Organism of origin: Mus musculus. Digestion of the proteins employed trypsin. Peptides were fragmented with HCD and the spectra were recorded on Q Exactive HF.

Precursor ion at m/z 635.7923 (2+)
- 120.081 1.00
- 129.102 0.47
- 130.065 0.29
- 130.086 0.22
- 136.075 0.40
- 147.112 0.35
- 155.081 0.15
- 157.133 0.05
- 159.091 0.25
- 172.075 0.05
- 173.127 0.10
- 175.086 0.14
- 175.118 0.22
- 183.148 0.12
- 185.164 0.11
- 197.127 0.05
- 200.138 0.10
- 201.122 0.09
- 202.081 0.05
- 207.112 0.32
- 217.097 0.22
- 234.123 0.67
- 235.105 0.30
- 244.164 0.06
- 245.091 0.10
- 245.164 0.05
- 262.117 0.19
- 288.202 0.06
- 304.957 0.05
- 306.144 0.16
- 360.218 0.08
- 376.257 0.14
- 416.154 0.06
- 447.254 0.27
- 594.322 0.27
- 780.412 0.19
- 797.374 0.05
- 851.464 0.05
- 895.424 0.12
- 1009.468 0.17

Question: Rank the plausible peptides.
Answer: NFNDWFSNVK
P(correct): 0.99
Next best: none close

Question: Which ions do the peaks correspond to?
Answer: 120.081 is imm. F | 129.102 is y1-H2O | 130.086 is y1-NH3 | 147.112 is y1 | 159.091 is imm. W | 202.081 is int(SN) | 207.112 is int(FS-CO) | 217.097 is int(FS-H2O) | 234.123 is a2 | 235.105 is int(FS) | 245.091 is b2-NH3 | 262.117 is b2 | 360.218 is y3 | 416.154 is int(NDW) | 447.254 is y4 | 594.322 is y5 | 895.424 is y7 | 1009.468 is y8

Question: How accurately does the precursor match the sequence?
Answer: Using the theoretical m/z of 635.7962, one obtains an error of -6.1 ppm.

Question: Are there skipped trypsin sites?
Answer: Missed sites: 0.

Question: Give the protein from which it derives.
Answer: Nesprin-2 (Syne2, Q6ZWQ0), residues 1836 to 1845.